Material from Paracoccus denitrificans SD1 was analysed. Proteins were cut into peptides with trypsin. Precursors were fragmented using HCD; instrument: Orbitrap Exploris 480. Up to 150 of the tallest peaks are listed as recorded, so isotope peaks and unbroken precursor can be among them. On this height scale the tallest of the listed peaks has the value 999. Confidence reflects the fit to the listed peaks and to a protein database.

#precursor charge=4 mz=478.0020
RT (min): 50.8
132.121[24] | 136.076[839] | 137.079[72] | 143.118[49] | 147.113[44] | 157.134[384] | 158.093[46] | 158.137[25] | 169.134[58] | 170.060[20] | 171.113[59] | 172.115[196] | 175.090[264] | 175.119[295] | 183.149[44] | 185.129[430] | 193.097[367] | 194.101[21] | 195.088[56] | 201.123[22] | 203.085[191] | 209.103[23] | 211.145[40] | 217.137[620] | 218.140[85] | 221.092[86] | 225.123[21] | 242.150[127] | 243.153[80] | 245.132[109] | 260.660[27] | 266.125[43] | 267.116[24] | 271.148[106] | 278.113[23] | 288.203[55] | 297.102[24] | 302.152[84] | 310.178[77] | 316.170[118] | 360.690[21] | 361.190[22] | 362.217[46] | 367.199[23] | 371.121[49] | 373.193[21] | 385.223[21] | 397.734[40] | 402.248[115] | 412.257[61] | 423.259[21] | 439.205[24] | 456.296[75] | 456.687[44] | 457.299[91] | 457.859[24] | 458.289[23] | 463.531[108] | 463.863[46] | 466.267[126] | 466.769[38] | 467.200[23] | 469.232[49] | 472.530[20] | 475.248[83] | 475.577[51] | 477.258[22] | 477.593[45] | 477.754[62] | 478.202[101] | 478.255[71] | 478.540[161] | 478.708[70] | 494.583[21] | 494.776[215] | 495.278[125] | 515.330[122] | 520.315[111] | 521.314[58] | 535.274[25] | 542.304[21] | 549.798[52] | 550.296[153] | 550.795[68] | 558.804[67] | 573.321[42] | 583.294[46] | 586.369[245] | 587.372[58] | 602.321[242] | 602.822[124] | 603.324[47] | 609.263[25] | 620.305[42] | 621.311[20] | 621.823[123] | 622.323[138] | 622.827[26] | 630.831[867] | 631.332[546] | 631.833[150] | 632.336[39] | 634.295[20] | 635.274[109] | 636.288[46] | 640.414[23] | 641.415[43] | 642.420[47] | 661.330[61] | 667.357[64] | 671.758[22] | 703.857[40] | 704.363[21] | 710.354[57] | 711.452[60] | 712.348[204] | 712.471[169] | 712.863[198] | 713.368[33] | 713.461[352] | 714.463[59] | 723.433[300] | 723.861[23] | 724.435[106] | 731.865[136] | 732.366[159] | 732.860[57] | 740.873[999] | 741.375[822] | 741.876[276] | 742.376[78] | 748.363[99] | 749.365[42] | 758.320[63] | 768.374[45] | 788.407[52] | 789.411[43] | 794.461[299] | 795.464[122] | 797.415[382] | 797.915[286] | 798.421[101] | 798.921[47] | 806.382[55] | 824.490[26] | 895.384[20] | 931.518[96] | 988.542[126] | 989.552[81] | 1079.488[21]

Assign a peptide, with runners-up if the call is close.
IAMLGYGSQGHAHALNLR, probability 99%

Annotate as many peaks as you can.
175.119 → y(1)
288.203 → y(2)
402.248 → y(3)
515.330 → y(4)
586.369 → y(5)
723.433 → y(6)
362.217 → y(6)^2
794.461 → y(7)
397.734 → y(7)^2
931.518 → y(8)
466.267 → y(8)^2
988.542 → y(9)
494.776 → y(9)^2
558.804 → y(10)^2
602.321 → y(11)^2
630.831 → y(12)^2
475.248 → y(13)^3
740.873 → y(14)^2
797.415 → y(15)^2
185.129 → b(2)
316.170 → b(3)
158.093 → y(1)-NH3
385.223 → y(3)-NH3
550.296 → y(10)-NH3^2
621.823 → y(12)-H2O^2
622.323 → y(12)-NH3^2
703.857 → y(13)-NH3^2
731.865 → y(14)-H2O^2
732.366 → y(14)-NH3^2
788.407 → y(15)-H2O^2
157.134 → a(2)
143.118 → internal LG-CO
171.113 → internal LG
175.090 → internal AM-CO
193.097 → internal GY-CO
195.088 → internal GH
203.085 → internal AM
209.103 → internal HA
217.137 → internal ML-CO
221.092 → internal GY
245.132 → internal ML
266.125 → internal GHA
278.113 → internal GYG
302.152 → internal MLG
373.193 → internal AMLG
412.257 → internal ALNL
136.076 → Y immonium
137.079 → Y immonium M+1
158.137 → a(2) M+1
194.101 → internal GY-CO M+1
218.140 → internal ML-CO M+1
466.769 → y(8)^2 M+1
495.278 → y(9)^2 M+1
550.795 → y(10)-NH3^2 M+1
587.372 → y(5) M+1
602.822 → y(11)^2 M+1
603.324 → y(11)^2 M+2
622.827 → y(12)-NH3^2 M+1
631.332 → y(12)^2 M+1
631.833 → y(12)^2 M+2
632.336 → y(12)^2 M+3
704.363 → y(13)-NH3^2 M+1
724.435 → y(6) M+1
741.375 → y(14)^2 M+1
741.876 → y(14)^2 M+2
742.376 → y(14)^2 M+3
795.464 → y(7) M+1
797.915 → y(15)^2 M+1
798.421 → y(15)^2 M+2
798.921 → y(15)^2 M+3
989.552 → y(9) M+1

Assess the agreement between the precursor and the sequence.
The deviation from the calculated m/z of 478.0020 is 0.0 ppm.